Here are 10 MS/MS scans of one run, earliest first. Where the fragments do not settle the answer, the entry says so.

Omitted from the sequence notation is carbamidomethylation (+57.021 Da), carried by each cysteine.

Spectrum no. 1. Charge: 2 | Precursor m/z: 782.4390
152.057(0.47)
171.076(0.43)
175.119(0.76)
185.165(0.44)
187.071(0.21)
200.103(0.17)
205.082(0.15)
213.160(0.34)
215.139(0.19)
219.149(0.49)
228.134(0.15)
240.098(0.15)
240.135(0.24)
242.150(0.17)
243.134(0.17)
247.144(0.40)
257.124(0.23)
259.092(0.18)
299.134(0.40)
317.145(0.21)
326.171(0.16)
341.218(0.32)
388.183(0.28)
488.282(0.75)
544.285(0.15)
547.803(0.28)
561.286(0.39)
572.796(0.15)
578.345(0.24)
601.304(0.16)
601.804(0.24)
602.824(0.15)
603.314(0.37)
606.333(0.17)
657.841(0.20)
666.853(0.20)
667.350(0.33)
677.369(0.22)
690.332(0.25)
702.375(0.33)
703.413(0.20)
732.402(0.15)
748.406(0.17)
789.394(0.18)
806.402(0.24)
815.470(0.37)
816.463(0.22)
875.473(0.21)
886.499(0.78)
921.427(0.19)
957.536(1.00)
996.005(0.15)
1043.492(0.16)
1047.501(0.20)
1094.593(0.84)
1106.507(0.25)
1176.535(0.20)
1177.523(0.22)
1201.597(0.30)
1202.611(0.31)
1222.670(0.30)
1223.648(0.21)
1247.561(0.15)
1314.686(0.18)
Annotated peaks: 175.119 is y1, 488.282 is y4, 603.314 is y5, 702.375 is y6, 815.470 is y7, 886.499 is y8, 957.536 is y9, 1094.593 is y10, 547.803 is y10^2, 1222.670 is y11, 732.402 is y13^2, 213.160 is b2, 341.218 is b3, 606.333 is b5, 677.369 is b6, 748.406 is b7, 602.824 is y11-18^2, 666.853 is y12-18^2, 667.350 is y12-17^2, 185.165 is a2, 187.071 is int. DA, 215.139 is int. IE-28, 242.150 is int. LQ, 243.134 is int. IE, 257.124 is int. QQ
Candidates, best first:
#1 VLQQHAALVDAIER as its M+1 isotope | 0.99

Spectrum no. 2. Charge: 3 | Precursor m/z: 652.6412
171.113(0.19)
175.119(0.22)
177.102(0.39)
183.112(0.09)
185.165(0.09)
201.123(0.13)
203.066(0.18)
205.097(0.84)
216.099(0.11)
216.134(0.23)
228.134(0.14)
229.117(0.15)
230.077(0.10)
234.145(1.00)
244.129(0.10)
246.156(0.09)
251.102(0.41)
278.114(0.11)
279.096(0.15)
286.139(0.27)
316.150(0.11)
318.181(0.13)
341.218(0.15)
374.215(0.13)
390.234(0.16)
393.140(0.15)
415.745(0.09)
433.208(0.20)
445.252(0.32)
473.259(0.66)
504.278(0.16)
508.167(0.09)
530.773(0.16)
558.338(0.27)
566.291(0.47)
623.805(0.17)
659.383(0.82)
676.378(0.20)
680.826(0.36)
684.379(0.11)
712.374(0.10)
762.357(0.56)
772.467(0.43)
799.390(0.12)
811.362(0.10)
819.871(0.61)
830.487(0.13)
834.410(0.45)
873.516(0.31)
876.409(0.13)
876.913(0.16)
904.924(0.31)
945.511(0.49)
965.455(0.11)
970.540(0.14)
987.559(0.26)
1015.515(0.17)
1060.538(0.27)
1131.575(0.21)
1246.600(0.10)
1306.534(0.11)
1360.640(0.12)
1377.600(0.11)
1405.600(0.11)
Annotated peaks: 234.145 is y2, 390.234 is y4, 504.278 is y5, 830.487 is y8, 415.745 is y8^2, 945.511 is y9, 473.259 is y9^2, 1060.538 is y10, 530.773 is y10^2, 1131.575 is y11, 566.291 is y11^2, 1246.600 is y12, 623.805 is y12^2, 1360.640 is y13, 680.826 is y13^2, 762.357 is y14^2, 819.871 is y15^2, 876.409 is y16^2, 904.924 is y17^2, 205.097 is b2, 318.181 is b3, 433.208 is b4, 216.134 is y2-18, 244.129 is y5-17^2, 811.362 is y15-17^2, 177.102 is a2, 171.113 is int. GL, 201.123 is int. LD-28, 229.117 is int. LD, 230.077 is int. ND, 251.102 is int. DY-28, 278.114 is int. YN, 279.096 is int. DY, 286.139 is int. GLD, 393.140 is int. DYN, 508.167 is int. DYND, 876.913 is y16^2 iso1
Candidates, best first:
#1 FGLDYNDAN[Deamidated]DRAVNGVSK | 0.99

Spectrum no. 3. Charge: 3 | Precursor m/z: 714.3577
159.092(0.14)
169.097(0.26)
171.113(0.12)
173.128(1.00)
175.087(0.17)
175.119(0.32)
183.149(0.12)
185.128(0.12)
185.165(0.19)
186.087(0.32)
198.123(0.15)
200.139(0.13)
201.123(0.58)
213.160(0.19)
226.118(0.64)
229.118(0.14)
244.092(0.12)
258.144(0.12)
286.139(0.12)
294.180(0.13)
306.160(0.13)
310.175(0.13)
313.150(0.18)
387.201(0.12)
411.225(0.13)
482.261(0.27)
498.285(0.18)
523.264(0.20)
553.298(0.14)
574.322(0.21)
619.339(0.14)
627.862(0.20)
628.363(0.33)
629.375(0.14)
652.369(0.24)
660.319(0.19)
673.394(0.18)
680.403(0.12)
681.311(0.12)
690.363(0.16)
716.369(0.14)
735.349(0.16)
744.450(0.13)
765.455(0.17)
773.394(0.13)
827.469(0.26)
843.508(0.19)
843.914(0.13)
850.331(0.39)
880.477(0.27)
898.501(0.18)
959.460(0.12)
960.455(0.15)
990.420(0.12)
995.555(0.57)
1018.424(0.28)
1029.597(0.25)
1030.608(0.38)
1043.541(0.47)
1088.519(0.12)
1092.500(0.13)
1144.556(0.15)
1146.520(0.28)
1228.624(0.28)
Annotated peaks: 294.180 is y2, 680.403 is y6, 827.469 is y7, 898.501 is y8, 995.555 is y9, 498.285 is y9^2, 186.087 is b2, 850.331 is b7, 1018.424 is b9, 1146.520 is b10, 387.201 is int. PAFA
Candidates, best first:
#1 ANDN[Deamidated]YRDPAKPAFATLTFK | 0.60
#2 AN[Deamidated]DNYRDPAKPAFATLTFK | 0.20
The doubt is over which residue is modified.

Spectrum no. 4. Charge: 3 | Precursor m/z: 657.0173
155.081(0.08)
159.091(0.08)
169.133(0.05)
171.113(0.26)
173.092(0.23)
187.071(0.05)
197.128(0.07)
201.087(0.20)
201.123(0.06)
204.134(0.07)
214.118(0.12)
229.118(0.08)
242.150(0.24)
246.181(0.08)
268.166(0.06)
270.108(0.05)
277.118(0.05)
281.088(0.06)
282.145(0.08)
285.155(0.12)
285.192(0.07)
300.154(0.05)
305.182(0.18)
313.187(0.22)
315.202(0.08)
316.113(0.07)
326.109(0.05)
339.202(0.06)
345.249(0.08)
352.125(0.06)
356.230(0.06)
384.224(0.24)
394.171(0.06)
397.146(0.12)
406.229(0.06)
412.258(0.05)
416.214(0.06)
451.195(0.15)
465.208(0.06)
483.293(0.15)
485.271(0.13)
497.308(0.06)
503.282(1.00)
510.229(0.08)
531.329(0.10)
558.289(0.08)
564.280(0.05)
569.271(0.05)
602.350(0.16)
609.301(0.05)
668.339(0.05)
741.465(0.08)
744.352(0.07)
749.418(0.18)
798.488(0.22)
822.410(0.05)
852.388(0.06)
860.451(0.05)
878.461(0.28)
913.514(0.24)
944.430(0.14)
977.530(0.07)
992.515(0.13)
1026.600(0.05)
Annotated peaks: 204.134 is y2, 305.182 is y3, 406.229 is y4, 503.282 is y5, 602.350 is y6, 749.418 is y7, 878.461 is y8, 977.530 is y9, 171.113 is b2, 242.150 is b3, 313.187 is b4, 384.224 is b5, 483.293 is b6, 992.515 is b12, 485.271 is y5-18, 860.451 is y8-18, 285.192 is a4, 356.230 is a5, 169.133 is int. VP-28, 197.128 is int. VP, 201.123 is int. VE-28, 214.118 is int. AAA, 229.118 is int. VE, 277.118 is int. EF, 282.145 is int. AVE-18, 285.155 is int. NAV, 300.154 is int. AVE, 326.109 is int. GD[Dehydrated]GN
Candidates, best first:
#1 AVAAAVLGD[Dehydrated]GNAVEFVPTTGK | 0.80

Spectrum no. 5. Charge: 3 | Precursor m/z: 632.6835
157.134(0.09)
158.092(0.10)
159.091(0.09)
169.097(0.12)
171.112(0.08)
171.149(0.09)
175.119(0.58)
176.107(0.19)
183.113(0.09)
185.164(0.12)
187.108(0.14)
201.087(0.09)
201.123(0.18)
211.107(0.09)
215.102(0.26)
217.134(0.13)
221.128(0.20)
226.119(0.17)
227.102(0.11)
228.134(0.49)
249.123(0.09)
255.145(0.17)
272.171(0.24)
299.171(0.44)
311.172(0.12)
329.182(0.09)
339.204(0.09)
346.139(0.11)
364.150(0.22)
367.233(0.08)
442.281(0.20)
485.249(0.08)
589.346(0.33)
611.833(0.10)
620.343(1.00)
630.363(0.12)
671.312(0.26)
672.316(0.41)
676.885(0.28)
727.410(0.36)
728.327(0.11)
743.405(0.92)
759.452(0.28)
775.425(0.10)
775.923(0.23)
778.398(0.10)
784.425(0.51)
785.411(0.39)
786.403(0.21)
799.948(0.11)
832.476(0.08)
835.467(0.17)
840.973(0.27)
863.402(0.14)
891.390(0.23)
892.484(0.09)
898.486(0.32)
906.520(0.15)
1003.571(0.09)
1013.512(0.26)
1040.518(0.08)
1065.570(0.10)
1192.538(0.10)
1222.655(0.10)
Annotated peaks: 175.119 is y1, 620.343 is y11^2, 676.885 is y12^2, 727.410 is y13^2, 784.425 is y14^2, 840.973 is y15^2, 898.486 is y16^2, 215.102 is b2, 158.092 is y1-17, 1222.655 is y11-17, 611.833 is y11-17^2, 775.425 is y14-18^2, 775.923 is y14-17^2, 187.108 is a2, 311.172 is int. LNT-18, 329.182 is int. LNT, 339.204 is int. LPQ
Candidates, best first:
#1 VDLNTLPQIVADRLGDR as its M+1 isotope | 0.90

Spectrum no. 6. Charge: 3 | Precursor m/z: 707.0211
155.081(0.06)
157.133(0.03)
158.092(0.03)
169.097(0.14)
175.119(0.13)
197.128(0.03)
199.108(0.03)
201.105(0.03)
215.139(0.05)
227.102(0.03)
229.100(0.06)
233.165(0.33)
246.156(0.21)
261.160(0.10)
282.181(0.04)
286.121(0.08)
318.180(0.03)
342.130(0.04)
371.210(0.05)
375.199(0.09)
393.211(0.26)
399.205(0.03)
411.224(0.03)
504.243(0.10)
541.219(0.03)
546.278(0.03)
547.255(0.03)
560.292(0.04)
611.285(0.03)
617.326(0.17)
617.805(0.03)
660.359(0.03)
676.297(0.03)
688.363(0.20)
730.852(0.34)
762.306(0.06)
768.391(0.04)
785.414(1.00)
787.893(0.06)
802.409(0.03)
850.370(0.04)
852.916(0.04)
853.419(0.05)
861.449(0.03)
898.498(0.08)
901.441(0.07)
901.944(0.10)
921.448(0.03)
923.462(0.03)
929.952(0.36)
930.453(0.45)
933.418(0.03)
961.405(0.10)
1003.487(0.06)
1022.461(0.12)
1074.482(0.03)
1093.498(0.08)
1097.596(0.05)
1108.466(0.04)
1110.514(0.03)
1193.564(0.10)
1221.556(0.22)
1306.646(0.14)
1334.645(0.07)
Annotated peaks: 175.119 is y1, 246.156 is y2, 375.199 is y3, 504.243 is y4, 617.326 is y5, 688.363 is y6, 785.414 is y7, 393.211 is y7^2, 898.498 is y8, 1097.596 is y10, 617.805 is y11^2, 730.852 is y13^2, 852.916 is y15^2, 901.441 is y16^2, 929.952 is y17^2, 1003.487 is y18^2, 261.160 is b2, 318.180 is b3, 546.278 is b5, 1022.461 is b9, 1093.498 is b10, 1221.556 is b11, 1334.645 is b12, 158.092 is y1-17, 768.391 is y7-17, 921.448 is y17-17^2, 233.165 is a2, 1193.564 is a11, 1306.646 is a12, 155.081 is int. GP, 169.097 is int. PA, 199.108 is int. PE-28, 201.105 is int. PM-28, 227.102 is int. PE, 229.100 is int. PM, 282.181 is int. LPA, 286.121 is int. GPM, 399.205 is int. GPMI, 411.224 is int. PAIE, 853.419 is y15^2 iso1, 901.944 is y16^2 iso1, 930.453 is y17^2 iso1
Candidates, best first:
#1 LFGPMIPEDAQLPAIEEAR with a sodium ion in place of a proton (+21.982 Da) (unlocalised) | 0.90

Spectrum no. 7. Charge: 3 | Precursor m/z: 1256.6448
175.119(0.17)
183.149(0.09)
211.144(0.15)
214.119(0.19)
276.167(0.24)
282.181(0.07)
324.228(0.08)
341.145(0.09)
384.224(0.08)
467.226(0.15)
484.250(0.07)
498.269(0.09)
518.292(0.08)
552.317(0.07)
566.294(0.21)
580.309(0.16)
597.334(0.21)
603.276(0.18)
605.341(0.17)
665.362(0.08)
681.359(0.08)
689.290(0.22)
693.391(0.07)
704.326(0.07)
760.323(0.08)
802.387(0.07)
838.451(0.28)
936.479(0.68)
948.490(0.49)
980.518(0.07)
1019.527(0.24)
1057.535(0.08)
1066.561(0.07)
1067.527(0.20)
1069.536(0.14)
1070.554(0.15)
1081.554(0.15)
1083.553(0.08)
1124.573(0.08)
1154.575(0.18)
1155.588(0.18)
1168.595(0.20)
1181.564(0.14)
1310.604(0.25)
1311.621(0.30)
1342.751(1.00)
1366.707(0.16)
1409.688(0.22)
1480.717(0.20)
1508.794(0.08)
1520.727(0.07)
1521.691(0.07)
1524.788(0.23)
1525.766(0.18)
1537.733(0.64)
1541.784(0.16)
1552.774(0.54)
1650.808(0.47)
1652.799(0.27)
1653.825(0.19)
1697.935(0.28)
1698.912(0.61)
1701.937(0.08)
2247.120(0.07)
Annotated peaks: 566.294 is y4, 665.362 is y5, 948.490 is y7, 1019.527 is y8, 1342.751 is y11, 838.451 is b8, 980.518 is b10, 1081.554 is b11, 1168.595 is b12, 1366.707 is b14, 1552.774 is b15, 1541.784 is y28-17^2, 1524.788 is a15, 282.181 is int. AIP, 324.228 is int. IPL, 341.145 is int. PEN, 689.290 is int. PENYNA, 802.387 is int. PWVYQQ
Candidates, best first:
#1 ERDVPAAVAATSPTWPENYNAAIPLIAPWVYQQK as its M+1 isotope | 0.75
#2 ERDVPAAVAATSPTWPENYN[Deamidated]AAIPLIAPWVYQQK | 0.10
#3 ERDVPAAVAATSPTWPEN[Deamidated]YNAAIPLIAPWVYQQK | 0.05
The 1 Da shift has two readings: isotope or deamidation.

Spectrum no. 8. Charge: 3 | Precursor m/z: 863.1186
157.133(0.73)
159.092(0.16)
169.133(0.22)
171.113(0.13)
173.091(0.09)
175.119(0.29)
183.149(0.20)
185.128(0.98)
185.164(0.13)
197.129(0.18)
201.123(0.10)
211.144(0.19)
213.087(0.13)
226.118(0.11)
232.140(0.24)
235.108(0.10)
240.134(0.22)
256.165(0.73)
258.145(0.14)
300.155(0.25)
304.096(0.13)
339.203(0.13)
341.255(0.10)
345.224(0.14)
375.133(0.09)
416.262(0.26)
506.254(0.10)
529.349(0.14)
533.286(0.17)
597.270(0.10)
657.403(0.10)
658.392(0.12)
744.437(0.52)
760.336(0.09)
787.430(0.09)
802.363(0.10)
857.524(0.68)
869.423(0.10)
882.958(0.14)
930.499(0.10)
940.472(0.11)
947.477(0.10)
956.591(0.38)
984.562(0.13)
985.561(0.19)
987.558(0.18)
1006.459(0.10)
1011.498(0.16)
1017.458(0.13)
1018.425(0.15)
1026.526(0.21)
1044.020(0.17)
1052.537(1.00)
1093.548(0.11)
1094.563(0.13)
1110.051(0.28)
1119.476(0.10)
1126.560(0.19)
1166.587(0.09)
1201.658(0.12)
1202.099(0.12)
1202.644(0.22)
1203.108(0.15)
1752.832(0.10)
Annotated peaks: 175.119 is y1, 232.140 is y2, 345.224 is y3, 416.262 is y4, 529.349 is y5, 657.403 is y6, 744.437 is y7, 857.524 is y8, 956.591 is y9, 1201.658 is y11, 882.958 is y16^2, 1052.537 is y19^2, 1110.051 is y20^2, 1166.587 is y21^2, 1202.099 is y22^2, 185.128 is b2, 256.165 is b3, 1044.020 is y19-17^2, 157.133 is a2, 171.113 is int. LG, 201.123 is int. LS, 213.087 is int. DP, 226.118 is int. PQ, 300.155 is int. AID
Candidates, best first:
#1 ALAIDPQNPALMENMVLSQLALGR plus a sodium ion in place of a proton (+21.982 Da), site not determined | 0.90

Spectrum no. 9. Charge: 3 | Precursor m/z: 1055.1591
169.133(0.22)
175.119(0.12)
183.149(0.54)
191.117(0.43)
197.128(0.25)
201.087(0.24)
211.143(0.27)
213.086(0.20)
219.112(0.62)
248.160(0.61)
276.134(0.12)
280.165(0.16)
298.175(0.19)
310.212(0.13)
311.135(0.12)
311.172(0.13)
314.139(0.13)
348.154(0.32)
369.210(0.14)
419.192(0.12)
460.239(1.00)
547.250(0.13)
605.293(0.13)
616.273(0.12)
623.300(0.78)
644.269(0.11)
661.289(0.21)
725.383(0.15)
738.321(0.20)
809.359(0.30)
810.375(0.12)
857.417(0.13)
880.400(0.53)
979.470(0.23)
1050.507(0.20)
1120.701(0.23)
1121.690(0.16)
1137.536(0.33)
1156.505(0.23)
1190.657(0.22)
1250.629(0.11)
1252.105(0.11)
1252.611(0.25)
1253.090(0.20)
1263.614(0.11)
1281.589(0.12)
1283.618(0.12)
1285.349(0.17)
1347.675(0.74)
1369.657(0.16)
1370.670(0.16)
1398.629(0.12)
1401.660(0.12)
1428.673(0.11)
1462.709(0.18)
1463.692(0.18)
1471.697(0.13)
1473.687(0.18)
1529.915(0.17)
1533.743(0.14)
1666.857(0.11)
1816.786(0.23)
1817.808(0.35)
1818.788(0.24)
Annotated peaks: no assignments
Candidates, best first: not identified

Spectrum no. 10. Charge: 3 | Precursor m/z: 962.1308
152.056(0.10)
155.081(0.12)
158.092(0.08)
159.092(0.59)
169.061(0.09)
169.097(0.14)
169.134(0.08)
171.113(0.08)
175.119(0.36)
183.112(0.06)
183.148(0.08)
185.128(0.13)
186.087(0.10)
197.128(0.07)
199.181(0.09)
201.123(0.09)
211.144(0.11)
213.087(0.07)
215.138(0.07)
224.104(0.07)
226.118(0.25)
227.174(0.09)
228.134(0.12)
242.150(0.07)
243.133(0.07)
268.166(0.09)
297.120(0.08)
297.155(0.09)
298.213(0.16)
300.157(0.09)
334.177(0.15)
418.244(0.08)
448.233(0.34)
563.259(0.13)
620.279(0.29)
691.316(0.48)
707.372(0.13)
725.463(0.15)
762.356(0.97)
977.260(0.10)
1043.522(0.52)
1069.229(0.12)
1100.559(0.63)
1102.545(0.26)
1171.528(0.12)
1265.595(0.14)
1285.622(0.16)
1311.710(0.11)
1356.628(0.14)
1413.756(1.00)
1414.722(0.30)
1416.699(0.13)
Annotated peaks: 175.119 is y1, 448.233 is y4, 563.259 is y5, 620.279 is y6, 691.316 is y7, 762.356 is y8, 1043.522 is y11, 1100.559 is y12, 1285.622 is y14, 334.177 is b3, 1356.628 is b12, 158.092 is y1-17, 155.081 is int. GP, 169.097 is int. PA, 171.113 is int. GL, 185.128 is int. AL, 186.087 is int. GQ, 199.181 is int. LL-28, 215.138 is int. LE-28, 226.118 is int. GPA, 227.174 is int. LL, 243.133 is int. LE, 300.157 is int. LEG, 159.092 is immonium W
Candidates, best first:
#1 YGLLGDAAFFDWLEGQGPALAAGDMAAR as its M+1 isotope | 0.90

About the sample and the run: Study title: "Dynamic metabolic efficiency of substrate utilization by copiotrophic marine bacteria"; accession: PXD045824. The study's record names Alteromonas macleodii and Ruegeria pomeroyi DSS-3. Sample details: strain: DSS-3; material: cells; medium: glucose + acetate. Proteins were subjected to digestion with trypsin. Instrument for these spectra: Orbitrap Fusion.